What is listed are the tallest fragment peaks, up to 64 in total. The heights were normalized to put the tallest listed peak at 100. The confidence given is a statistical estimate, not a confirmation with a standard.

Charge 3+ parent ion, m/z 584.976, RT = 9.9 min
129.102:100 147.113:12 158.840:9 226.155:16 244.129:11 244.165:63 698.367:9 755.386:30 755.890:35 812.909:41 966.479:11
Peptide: KDNSVHW[+3.9949]ERPQKPK
Confidence: 0.35
Competing matches: another sequence or form (confidence 0.65)
Precursor neutral mass: 1751.906 Da
Matched peaks:
- 147.11: y1
- 244.17: y2
- 698.37: y11++
- 812.91: y13++
- 244.13: b2
- 755.39: b12++
- 129.10: y1-H2O
- 226.16: y2-H2O
- 755.89: b12++ isotope

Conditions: Material from Homo sapiens was analysed. Experimental condition: material: depleted plasma; treatment: adalimumab; clinical group: axial spondyloarthritis, non-responder. Peptides were produced with trypsin as the protease. The instrument was Q Exactive HF.